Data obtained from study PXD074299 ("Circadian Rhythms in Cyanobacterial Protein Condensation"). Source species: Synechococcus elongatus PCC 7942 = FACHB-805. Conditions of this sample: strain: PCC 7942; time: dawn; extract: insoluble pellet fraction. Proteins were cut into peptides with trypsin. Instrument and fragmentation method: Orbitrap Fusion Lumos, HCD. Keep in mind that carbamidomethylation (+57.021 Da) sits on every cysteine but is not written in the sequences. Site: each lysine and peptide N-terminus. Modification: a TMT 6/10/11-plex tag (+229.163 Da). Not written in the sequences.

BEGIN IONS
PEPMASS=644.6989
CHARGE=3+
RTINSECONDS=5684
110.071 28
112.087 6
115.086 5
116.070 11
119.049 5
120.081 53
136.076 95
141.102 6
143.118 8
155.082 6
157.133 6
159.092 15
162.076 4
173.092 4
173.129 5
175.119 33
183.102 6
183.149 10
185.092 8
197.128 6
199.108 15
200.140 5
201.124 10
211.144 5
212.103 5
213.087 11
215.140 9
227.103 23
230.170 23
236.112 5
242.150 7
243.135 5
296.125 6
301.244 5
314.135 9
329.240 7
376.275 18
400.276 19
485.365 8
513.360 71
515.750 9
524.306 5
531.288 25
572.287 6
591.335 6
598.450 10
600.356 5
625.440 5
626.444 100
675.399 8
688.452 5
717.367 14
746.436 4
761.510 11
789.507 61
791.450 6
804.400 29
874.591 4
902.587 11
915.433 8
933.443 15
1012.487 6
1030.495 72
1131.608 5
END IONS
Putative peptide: VALIYLPESWGAIDR, probability 99%
Mods: only the fixed ones
Monoisotopic mass: 1931.0719 Da
Precursor error: +1.5 ppm
Intensity explained: 72%
Cleavages seen: 11 of 14
Protein match: Pyridine nucleotide-disulphide oxidoreductase dimerisation domain-containing protein (Synpcc7942_0895, Q31PU4)
Neutral mass: 1931.075 Da
Labelled peaks:
m/z 112.087: imm. R-NH3
m/z 136.076: imm. Y
m/z 159.092: imm. W
m/z 175.119: y(1)+
m/z 183.149: int. LP-CO
m/z 199.108: int. PE-CO
m/z 211.144: int. LP
m/z 227.103: int. PE
m/z 230.170: tag ion
m/z 242.150: int. GAI
m/z 296.125: int. PES-H2O
m/z 301.244: a(1)+
m/z 314.135: int. PES
m/z 329.240: b(1)+
m/z 400.276: b(2)+
m/z 485.365: a(3)+
m/z 513.360: b(3)+
m/z 515.750: y(9)++
m/z 531.288: y(5)+
m/z 598.450: a(4)+
m/z 626.444: b(4)+
m/z 717.367: y(6)+
m/z 761.510: a(5)+
m/z 789.507: b(5)+
m/z 804.400: y(7)+
m/z 874.591: a(6)+
m/z 902.587: b(6)+
m/z 915.433: y(8)-H2O+
m/z 933.443: y(8)+
m/z 1012.487: y(9)-H2O+
m/z 1030.495: y(9)+